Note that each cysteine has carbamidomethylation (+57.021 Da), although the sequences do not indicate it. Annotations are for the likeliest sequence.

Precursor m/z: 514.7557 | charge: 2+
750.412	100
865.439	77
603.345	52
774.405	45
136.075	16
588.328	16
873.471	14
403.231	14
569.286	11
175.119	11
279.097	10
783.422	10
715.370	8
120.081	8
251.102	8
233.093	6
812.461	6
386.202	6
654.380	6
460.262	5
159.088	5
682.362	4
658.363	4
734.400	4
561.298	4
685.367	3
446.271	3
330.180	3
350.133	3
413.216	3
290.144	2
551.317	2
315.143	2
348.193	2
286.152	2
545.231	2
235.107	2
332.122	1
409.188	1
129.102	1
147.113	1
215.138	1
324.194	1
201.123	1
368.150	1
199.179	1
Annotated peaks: immonium F at 120.081; immonium Y at 136.075; y1 at 175.119; SL internal at 201.123; FS internal at 235.107; a2 at 251.102; b2 at 279.097; y2 at 290.144; FSL-18 internal at 330.180; DFS-18 internal at 332.122; FSL internal at 348.193; DFS internal at 350.133; y3-17 at 386.202; y3 at 403.231; y5 at 603.345; y6 at 750.412; y7 at 865.439
Sequence: YDFSLLDR (near certain, 99%)
Modifications: none
Chemical formula: C47H69N11O15
Theoretical neutral mass: 1027.4975 Da
Intensity explained: 65%
Cleavages seen: 6 of 7
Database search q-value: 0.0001
Observed mass: 1027.497 Da

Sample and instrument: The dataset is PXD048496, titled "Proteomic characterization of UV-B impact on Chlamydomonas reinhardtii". Material from Chlamydomonas reinhardtii was analysed. Sample details: material: cells, membrane-enriched pellet; treatment: control (UV-B blocked); time: 16 h; medium: High Salt Medium. The enzyme used for digestion was trypsin. Measurements were performed with Q Exactive HF as the instrument.